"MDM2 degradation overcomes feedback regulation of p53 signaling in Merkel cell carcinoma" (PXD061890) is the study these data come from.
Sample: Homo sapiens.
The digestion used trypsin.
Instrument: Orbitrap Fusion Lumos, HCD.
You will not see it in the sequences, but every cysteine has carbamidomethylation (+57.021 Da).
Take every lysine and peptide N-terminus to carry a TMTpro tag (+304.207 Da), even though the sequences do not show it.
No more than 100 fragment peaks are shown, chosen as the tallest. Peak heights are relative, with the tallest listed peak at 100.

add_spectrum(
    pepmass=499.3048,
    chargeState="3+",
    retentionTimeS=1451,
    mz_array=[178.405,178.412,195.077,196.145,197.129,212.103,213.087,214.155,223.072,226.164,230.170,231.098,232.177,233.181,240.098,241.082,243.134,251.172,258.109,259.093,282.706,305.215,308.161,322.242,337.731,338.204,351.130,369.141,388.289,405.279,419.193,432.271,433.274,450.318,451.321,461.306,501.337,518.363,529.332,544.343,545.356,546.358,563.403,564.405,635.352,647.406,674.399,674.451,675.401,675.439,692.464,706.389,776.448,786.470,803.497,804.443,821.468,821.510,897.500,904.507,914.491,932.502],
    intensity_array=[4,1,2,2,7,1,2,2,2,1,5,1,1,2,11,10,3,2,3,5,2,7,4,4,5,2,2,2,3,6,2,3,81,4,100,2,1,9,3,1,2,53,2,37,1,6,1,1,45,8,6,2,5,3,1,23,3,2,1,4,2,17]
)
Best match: QIEEQIK, probability 0.50; or QLEEQLK, probability 0.50
I/L variants: identical fragment masses.
Labelled peaks for the first candidate: 451.321 y1, 226.164 y1^2, 564.405 y2, 282.706 y2^2, 692.464 y3, 821.510 y4, 433.274 b1, 546.358 b2, 675.401 b3, 804.443 b4, 932.502 b5, 674.451 y3-H2O, 675.439 y3-NH3, 803.497 y4-H2O, 529.332 b2-NH3, 914.491 b5-H2O, 405.279 a1, 518.363 a2, 647.406 a3, 776.448 a4, 904.507 a5, 231.098 int. EE-CO, 240.098 int. EQ-H2O, 241.082 int. EE-H2O, 243.134 int. IE, 258.109 int. EQ, 259.093 int. EE, 305.215 intact tag